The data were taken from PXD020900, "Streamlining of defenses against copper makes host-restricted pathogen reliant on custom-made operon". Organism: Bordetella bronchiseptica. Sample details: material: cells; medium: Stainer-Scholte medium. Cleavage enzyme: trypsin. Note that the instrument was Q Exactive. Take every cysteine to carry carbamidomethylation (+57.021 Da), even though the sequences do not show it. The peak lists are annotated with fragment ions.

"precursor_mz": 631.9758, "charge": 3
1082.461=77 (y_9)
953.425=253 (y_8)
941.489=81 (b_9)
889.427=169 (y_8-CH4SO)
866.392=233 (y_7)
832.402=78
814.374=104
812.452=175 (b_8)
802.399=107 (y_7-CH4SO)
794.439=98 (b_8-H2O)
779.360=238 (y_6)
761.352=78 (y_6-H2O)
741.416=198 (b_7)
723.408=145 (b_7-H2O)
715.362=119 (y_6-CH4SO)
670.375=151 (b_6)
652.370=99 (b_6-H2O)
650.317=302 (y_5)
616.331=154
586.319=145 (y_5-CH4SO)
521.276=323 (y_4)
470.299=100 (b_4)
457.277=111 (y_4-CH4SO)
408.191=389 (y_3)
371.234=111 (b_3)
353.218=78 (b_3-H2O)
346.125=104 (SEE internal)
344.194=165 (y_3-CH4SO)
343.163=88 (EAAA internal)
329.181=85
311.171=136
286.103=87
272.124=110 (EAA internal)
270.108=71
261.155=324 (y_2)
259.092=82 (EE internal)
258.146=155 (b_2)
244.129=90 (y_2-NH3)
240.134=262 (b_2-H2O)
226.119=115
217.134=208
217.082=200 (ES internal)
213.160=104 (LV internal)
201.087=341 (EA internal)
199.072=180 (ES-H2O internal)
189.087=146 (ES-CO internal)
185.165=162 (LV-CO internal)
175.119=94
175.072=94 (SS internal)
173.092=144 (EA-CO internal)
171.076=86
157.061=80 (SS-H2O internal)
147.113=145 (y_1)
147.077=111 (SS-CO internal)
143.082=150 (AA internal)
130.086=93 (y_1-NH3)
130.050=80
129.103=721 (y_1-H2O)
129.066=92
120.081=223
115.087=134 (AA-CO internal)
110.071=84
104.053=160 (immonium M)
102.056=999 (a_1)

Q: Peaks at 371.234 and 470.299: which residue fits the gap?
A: The two peaks differ by 99.065; this matches valine (V), residue mass 99.068.

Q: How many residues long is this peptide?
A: It contains 17 residues.

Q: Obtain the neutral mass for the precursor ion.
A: Using (m/z − 1.00728) × 3, the mass is 1892.906 Da.

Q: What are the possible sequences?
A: EKLVEAAAESSEELM(+15.99)NK
Conf.: 99%
Other candidates: none in contention

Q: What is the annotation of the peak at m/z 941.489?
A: The ion b_9 gives the peak at m/z 941.489; it corresponds to the first 9 residues (EKLVEAAAE), charge 1+.